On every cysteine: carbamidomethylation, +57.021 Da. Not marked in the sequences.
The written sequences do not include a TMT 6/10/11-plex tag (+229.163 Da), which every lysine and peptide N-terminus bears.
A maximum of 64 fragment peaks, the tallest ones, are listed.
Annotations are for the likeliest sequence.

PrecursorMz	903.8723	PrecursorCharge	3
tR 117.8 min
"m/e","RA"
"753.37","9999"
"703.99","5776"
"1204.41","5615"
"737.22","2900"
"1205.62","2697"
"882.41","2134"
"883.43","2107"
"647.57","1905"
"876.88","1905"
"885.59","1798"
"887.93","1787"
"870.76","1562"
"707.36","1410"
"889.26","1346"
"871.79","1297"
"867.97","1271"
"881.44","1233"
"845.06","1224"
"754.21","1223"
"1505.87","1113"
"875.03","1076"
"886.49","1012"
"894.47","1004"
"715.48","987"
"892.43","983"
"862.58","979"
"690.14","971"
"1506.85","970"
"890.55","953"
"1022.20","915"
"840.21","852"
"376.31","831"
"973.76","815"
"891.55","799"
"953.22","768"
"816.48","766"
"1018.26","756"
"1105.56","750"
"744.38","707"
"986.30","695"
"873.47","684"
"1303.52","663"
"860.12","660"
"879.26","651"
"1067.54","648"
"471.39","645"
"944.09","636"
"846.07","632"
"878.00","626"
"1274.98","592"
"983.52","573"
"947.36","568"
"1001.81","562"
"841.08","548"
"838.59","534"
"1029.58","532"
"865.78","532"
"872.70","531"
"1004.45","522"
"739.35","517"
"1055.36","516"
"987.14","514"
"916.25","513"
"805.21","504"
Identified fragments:
- y1, 376.31
- b4^2, 471.39
- b8^2, 647.57
- b9^2, 703.99
- y4, 707.36
- b2, 715.48
- b10^2, 753.37
- y6-NH3, 890.55
- y9, 1204.41
- b10, 1505.87
- b10 isotope, 1506.85
Suggested sequence: KQPEPSPALVPSLTVTTEK
Chance of being right: 99%
Formula: C114[13C]12H212N25[15N]3O36
Mass error: +0.7 ppm
Explained intensity: 37%
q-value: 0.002
Protein's organism: Homo sapiens
Neutral mass: 2708.595 Da
Order not fixed by the main ion series: K1-Q2, P3-E4, P5-A8, P11-V15, T16-E18

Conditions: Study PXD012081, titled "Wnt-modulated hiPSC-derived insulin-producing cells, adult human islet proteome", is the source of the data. Organism of origin: Homo sapiens. Experimental condition: run type: fraction series; material: hiPSC-derived pancreatic endocrine cells and adult pancreatic islets (mixed in TMT pool); extract: basic pH reversed-phase peptide fraction. The peptides result from digestion with trypsin. The fragmentation method was CID, and the measurements were made on Orbitrap Fusion. Fragment tolerance: 0.5 m/z.